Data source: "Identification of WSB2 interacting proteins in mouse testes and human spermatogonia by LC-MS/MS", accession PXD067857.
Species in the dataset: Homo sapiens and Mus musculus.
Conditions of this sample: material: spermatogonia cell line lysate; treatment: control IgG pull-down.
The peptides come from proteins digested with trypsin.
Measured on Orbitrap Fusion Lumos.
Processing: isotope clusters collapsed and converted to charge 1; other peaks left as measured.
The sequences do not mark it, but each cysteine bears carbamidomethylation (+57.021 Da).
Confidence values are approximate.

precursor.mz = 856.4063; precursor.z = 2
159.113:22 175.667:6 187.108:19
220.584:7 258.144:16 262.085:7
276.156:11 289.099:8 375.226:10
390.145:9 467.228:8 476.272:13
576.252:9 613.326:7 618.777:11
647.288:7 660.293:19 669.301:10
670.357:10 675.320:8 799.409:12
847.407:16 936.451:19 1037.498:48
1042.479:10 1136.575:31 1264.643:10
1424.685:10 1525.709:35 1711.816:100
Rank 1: SVTCQVTHEGHTVEK - near certain, 99%
Molecular formula: C70H114N22O26S | Calculated mass: 1710.7995 Da | Mass error: -0.9 ppm | Matched intensity: 96% | Bond coverage: 12 of 14 | Observed mass: 1710.798 Da | Order taken from the database: S1-V2, E14-K15
Assigned peaks: 159.113 (a2) | 187.108 (b2) | 258.144 (y2-H2O) | 262.085 (TC internal) | 276.156 (y2) | 289.099 (CQ internal) | 375.226 (y3) | 390.145 (TCQ internal) | 467.228 (VTHE internal) | 476.272 (y4) | 576.252 (b5) | 613.326 (y5) | 618.777 (b11++) | 660.293 (b12-H2O++) | 669.301 (b12++) | 670.357 (y6) | 675.320 (b6) | 799.409 (y7) | 847.407 (parent-H2O++) | 936.451 (y8) | 1037.498 (y9) | 1042.479 (b9) | 1136.575 (y10) | 1264.643 (y11) | 1424.685 (y12) | 1525.709 (y13) | 1711.816 (parent)